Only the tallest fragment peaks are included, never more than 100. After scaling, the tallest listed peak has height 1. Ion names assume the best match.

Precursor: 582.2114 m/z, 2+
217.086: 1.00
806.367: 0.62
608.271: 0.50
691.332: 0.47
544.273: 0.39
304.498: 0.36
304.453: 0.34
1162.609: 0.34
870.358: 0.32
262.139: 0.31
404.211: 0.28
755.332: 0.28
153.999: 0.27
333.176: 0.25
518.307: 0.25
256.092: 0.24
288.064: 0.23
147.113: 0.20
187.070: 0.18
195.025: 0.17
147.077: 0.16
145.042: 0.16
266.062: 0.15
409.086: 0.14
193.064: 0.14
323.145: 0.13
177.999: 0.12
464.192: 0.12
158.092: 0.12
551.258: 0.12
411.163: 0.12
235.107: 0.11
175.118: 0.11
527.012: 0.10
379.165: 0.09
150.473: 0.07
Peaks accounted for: 217.086 -> b2+ +TD
First choice: TDSPDM(ox)HEDT, 0.60
Observed mass: 1162.408 Da

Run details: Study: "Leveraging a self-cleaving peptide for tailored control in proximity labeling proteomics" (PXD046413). In terms of species, the sample is from Homo sapiens. Sample details: material: cells; extract: streptavidin pull-down of biotinylated proteins. The protein sample was treated with trypsin for digestion. Analysis was carried out on Q Exactive HF. Note that fragments of known charge are reported as if singly charged.